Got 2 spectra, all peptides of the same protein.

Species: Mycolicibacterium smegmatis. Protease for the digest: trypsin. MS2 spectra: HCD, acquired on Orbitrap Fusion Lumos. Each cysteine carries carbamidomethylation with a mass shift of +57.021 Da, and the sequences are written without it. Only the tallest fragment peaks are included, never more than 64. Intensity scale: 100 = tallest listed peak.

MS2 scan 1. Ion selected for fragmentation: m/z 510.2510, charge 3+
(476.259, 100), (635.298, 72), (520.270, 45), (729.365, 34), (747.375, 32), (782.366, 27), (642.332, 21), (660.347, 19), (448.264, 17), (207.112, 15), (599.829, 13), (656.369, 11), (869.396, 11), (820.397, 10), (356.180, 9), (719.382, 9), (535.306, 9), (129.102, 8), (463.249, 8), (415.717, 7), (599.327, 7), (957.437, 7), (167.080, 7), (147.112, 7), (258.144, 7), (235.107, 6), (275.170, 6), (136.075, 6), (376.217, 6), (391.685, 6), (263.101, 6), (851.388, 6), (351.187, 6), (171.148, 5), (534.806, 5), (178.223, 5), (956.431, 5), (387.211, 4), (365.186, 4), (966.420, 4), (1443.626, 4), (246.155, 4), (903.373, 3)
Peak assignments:
ion	m/z
y1	147.11
y2	275.17
y3	376.22
y4	463.25
y5	520.27
y6	635.30
y7	782.37
y7 2+	391.69
y8	869.40
y9	956.43
b4	476.26
b6	660.35
b7	747.38
y1-H2O	129.10
y2-NH3	258.14
y8-H2O	851.39
b3-H2O	387.21
b6-H2O	642.33
b7-H2O	729.37
b7-H2O 2+	365.19
a4	448.26
a7	719.38
int(SF-CO)	207.11
int(SF)	235.11
int(FD)	263.10
Plausible peptides:
1. RFTAPSSFDGSTQK (99%)

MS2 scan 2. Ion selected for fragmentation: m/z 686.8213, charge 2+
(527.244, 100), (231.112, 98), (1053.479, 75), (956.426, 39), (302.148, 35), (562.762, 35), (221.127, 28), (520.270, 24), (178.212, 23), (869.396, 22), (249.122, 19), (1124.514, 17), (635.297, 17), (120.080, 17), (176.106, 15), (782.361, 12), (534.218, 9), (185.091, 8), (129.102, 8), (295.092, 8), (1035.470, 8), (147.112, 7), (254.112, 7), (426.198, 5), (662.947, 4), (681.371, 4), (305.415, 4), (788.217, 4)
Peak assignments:
ion	m/z
y1	147.11
y5	520.27
y6	635.30
y7	782.36
y8	869.40
y9	956.43
y10	1053.48
y10 2+	527.24
y11	1124.51
y11 2+	562.76
b2	249.12
y1-H2O	129.10
y8-H2O 2+	426.20
y10-H2O	1035.47
b2-H2O	231.11
b3-H2O	302.15
a2	221.13
int(PS)	185.09
int(PSSFD)	534.22
F immonium	120.08
Plausible peptides:
1. FTAPSSFDGSTQK (99%)

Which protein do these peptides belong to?
DUF4878 domain-containing protein (MSMEI_0737, I7FWX6).

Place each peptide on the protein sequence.
RFTAPSSFDGSTQK (63-76), FTAPSSFDGSTQK (64-76).

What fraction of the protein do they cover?
Covered: 14 of 266 residues = 5%.